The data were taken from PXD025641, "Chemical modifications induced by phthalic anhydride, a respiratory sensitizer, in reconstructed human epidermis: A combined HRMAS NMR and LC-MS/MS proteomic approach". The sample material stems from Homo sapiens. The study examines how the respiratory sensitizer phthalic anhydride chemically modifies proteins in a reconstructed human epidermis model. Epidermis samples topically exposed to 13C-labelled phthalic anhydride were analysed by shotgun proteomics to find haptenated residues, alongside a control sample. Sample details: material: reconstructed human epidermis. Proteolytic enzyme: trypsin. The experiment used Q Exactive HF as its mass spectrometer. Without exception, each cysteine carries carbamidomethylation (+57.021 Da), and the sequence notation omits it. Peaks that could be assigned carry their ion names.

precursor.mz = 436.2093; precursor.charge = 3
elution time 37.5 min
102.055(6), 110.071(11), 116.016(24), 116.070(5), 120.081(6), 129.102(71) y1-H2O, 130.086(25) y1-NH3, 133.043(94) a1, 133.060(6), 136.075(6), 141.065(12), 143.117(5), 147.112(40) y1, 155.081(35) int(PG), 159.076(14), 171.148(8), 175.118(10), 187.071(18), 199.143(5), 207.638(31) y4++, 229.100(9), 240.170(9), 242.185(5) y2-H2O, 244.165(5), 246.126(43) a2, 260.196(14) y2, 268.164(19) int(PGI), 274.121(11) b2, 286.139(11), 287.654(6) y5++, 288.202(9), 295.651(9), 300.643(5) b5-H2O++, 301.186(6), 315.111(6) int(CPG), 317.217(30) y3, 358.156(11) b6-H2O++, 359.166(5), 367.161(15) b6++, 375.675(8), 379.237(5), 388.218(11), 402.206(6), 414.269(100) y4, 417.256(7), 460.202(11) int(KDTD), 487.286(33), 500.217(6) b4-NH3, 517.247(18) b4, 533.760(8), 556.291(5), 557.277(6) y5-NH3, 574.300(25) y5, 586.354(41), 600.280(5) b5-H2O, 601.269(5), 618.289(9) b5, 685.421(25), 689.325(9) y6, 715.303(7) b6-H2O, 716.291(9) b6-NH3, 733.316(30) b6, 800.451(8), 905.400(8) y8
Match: CLKDTDCPGIK
Est. probability: 99%
Modified residues: only the fixed ones; Elemental formula: C53H91N15O19S2; Mass error: +0.3 ppm; Intensity explained: 66%; Cleavages seen: 9 of 10; Protein: Elafin (PI3, P19957); Position in protein: 92-102; Organism: Homo sapiens; Observed mass: 1305.606 Da